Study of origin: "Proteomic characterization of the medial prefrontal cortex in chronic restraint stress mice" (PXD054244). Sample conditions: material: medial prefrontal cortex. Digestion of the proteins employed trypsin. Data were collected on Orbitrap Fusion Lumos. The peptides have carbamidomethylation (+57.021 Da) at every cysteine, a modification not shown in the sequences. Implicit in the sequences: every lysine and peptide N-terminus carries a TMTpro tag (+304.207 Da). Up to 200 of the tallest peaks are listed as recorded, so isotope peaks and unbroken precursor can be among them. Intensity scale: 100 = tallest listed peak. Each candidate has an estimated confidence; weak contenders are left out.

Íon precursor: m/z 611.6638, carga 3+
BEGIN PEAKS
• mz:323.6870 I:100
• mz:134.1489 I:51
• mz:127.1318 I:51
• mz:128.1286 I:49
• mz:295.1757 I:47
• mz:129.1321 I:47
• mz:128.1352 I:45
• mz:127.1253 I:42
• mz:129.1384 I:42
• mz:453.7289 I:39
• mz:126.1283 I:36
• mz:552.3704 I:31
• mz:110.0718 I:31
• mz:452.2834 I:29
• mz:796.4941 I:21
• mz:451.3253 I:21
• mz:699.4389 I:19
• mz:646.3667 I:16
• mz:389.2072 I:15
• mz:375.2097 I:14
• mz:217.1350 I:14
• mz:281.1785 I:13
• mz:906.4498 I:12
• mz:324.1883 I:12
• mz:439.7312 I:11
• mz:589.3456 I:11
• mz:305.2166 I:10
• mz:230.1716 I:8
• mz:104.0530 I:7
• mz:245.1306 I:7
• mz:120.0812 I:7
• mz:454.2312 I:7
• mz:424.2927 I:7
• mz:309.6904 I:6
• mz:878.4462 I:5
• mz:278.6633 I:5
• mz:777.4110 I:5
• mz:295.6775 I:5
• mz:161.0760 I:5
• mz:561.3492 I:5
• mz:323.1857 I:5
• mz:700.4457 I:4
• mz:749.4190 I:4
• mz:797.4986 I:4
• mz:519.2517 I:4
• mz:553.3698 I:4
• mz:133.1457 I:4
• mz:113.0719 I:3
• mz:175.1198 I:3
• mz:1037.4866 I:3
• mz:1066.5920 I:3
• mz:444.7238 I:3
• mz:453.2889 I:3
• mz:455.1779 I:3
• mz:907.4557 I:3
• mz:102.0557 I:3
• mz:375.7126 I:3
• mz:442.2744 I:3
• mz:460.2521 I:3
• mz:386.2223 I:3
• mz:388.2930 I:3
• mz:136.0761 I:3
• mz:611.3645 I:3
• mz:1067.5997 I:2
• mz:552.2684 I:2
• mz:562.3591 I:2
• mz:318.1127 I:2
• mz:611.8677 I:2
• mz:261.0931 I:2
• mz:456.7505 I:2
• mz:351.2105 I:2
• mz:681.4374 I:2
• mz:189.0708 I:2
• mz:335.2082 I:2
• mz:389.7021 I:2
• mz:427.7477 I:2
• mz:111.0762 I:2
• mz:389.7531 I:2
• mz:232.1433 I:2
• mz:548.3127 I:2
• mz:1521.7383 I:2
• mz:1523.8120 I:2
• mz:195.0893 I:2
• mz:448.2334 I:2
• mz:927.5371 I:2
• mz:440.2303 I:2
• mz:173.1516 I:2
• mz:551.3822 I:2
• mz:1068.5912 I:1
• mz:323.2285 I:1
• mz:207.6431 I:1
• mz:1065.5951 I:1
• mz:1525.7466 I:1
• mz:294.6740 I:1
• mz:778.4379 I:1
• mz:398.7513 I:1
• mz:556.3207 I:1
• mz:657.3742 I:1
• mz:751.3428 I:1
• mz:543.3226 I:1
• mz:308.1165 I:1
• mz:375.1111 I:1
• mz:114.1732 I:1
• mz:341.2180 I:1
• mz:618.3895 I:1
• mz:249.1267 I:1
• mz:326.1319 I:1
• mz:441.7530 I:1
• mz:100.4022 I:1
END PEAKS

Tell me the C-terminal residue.
K (lysine).

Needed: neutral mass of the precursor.
It comes to 1831.970 Da, via (m/z − 1.00728) × 3.

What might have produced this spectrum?
FHGMEMPFTK, 99%

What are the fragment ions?
451.3253,y(1)
552.3704,y(2)
699.4389,y(3)
796.4941,y(4)
398.7513,y(4)^2+
927.5371,y(5)
452.2834,b(1)
589.3456,b(2)
295.1757,b(2)^2+
646.3667,b(3)
323.6870,b(3)^2+
777.4110,b(4)
389.2072,b(4)^2+
906.4498,b(5)
453.7289,b(5)^2+
1037.4866,b(6)
519.2517,b(6)^2+
341.2180,y(3)-H2O^2+
444.7238,b(5)-H2O^2+
424.2927,a(1)
561.3492,a(2)
161.0760,internal GM-CO
189.0708,internal GM
195.0893,internal HG
217.1350,internal PF-CO
245.1306,internal PF
249.1267,internal FT
261.0931,internal ME
318.1127,internal GME
326.1319,internal HGM
102.0557,imm(E)
104.0530,imm(M)
110.0718,imm(H)
120.0812,imm(F)
305.2166,cleaved tag
126.1283,tag reporter
127.1253,tag reporter
127.1318,tag reporter
128.1286,tag reporter
128.1352,tag reporter
129.1321,tag reporter
129.1384,tag reporter
133.1457,tag reporter
134.1489,tag reporter
111.0762,imm(H) M+1
295.6775,b(2)^2+ M+1
324.1883,b(3)^2+ M+1
453.2889,b(1) M+1
454.2312,b(5)^2+ M+1
553.3698,y(2) M+1
700.4457,y(3) M+1
797.4986,y(4) M+1
907.4557,b(5) M+1

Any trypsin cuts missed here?
The peptide contains none.

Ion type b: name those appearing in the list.
b1, b2, b3, b4, b5 and b6.

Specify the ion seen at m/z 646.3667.
m/z: 646.3667 | Ion: b(3) | Description: the first 3 residues (FHG), charge 1+